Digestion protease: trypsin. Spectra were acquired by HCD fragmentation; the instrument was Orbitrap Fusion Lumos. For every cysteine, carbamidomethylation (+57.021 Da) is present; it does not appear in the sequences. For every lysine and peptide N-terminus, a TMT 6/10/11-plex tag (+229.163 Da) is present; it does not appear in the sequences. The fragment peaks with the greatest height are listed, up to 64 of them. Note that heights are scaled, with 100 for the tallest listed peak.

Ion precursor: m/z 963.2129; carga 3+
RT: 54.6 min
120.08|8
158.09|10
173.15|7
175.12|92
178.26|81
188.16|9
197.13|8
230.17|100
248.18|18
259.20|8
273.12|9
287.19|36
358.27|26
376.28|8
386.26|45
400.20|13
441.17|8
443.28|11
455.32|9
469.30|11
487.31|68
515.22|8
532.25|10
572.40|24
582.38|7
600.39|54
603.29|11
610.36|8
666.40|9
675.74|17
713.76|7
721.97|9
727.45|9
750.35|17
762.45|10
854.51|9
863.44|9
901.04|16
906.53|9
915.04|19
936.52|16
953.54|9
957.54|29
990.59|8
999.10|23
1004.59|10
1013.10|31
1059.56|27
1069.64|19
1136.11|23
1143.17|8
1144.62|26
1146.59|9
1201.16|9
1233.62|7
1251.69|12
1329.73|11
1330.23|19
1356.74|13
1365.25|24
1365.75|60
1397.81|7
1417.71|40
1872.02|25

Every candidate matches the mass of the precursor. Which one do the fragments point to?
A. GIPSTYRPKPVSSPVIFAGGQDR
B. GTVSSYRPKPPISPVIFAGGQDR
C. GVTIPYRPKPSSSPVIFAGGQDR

Answer: C

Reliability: 0.99
Annotation: cleaved tag at 230.17, y1 at 175.12, b3 at 487.31, b4 at 600.39, b2 at 386.26, y14 at 1417.71, b1 at 287.19, b15++ at 1013.10, prec-NH3+++ at 957.54, y10 at 1059.56, a2 at 358.27, y19++ at 1144.62, y16 at 1872.02, a4 at 572.40, y19-NH3++ at 1136.11, b16++ at 1069.64, b13++ at 915.04, y7 at 750.35, y16++ at 936.52, y3-H2O at 400.20, y21++ at 1251.69, b3-H2O at 469.30, y6 at 603.29, y5 at 532.25, b15-NH3++ at 1004.59, y1-NH3 at 158.09, y8 at 863.44, y11 at 1146.59, PK internal at 455.32, y20++ at 1201.16, b9-NH3++ at 727.45, y2-NH3 at 273.12, b13-NH3++ at 906.53, a1 at 259.20, PV internal at 197.13, b17++ at 1143.17, Imm-F at 120.08, y5-NH3 at 515.22, y12 at 1233.62, b4-H2O at 582.38